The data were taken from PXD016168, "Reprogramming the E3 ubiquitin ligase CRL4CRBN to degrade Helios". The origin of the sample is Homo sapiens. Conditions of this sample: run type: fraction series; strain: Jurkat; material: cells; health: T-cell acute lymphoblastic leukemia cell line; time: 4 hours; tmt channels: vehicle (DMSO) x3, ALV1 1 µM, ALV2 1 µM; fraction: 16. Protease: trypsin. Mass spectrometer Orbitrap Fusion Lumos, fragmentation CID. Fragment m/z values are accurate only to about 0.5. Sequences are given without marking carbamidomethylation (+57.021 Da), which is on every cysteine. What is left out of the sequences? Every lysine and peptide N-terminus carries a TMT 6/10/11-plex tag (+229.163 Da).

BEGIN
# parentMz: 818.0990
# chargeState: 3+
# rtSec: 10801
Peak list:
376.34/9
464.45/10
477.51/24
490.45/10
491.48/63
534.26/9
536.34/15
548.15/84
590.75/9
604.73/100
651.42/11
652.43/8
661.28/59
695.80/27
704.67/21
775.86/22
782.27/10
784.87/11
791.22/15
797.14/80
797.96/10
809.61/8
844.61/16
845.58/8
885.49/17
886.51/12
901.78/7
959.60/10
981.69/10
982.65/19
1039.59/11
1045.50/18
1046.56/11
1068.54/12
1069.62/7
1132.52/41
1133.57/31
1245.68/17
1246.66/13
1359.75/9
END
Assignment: LFPLSGHLLLSCSM[Oxidation]DCK (prob. 0.99)
Modifications: oxidation on M14
Elemental formula: C102[13C]8H180N24[15N]2O30S3
Error: +0.9 ppm
From protein: Pre-mRNA-processing factor 17 (CDC40, O60508)
Residues: 296-312
Neutral mass: 2451.275 Da
Fragment assignments: 376.34 -> y(1), 490.45 -> b(2), 491.48 -> b(7)^2+, 536.34 -> y(2), 548.15 -> b(8)^2+, 604.73 -> b(9)^2+, 651.42 -> y(3), 661.28 -> b(10)^2+, 704.67 -> b(11)^2+, 784.87 -> b(12)^2+, 844.61 -> b(6), 845.58 -> b(6) isotope, 885.49 -> y(5), 886.51 -> y(5) isotope, 901.78 -> b(14)^2+, 981.69 -> b(7), 1045.50 -> y(6), 1046.56 -> y(6) isotope, 1132.52 -> y(7), 1133.57 -> y(7) isotope, 1245.68 -> y(8), 1246.66 -> y(8) isotope